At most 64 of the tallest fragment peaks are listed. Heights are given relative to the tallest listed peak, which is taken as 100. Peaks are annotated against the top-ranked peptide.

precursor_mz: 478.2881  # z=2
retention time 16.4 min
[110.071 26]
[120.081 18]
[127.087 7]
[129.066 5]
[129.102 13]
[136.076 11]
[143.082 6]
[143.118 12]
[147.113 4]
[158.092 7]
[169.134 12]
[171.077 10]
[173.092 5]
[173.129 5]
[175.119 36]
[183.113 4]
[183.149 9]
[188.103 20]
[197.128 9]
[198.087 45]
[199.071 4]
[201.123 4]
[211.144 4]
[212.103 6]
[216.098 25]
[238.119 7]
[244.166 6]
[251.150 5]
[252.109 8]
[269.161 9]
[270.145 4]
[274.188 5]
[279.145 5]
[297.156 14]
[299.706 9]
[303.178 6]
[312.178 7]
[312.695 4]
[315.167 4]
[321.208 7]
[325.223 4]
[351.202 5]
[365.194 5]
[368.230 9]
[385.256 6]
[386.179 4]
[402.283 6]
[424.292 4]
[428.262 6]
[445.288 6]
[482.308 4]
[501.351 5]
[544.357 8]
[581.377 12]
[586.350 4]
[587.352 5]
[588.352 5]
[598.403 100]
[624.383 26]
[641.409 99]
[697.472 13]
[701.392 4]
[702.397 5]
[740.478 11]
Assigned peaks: 641.409 [y5] | 198.087 [b2-H2O] | 175.119 [y1] | 624.383 [y5-NH3] | 216.098 [b2] | 188.103 [a2] | 297.156 [b3-H2O] | 169.134 [internal VP-CO] | 740.478 [y6] | 197.128 [internal VP] | 368.230 [internal PVK[+43.0058]] | 544.357 [y4] | 321.208 [y5²⁺] | 158.092 [y1-NH3] | 445.288 [y3] | 428.262 [y3-NH3] | 173.129 [internal TV-CO] | 274.188 [y2] | 315.167 [b3] | 199.071 [b2-NH3] | 183.113 [internal TV-H2O] | 312.695 [y5-NH3²⁺] | 201.123 [internal TV]
Candidates, best first:
1) NTVPVK[+43.0058]VR: probable
Mods: carbamylation on K6
Formula: C41H74N14O12
Error: +0.6 ppm
Bond coverage: 6 of 7
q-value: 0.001
Neutral mass: 954.562 Da
Order not shown by the fragments: N1-T2

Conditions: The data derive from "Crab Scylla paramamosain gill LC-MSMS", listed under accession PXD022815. This sample is of Scylla paramamosain origin. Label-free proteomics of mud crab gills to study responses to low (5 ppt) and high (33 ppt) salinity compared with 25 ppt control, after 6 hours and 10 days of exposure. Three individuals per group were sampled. Protease used: trypsin. Spectra were acquired by HCD fragmentation; the instrument was Orbitrap Fusion Lumos.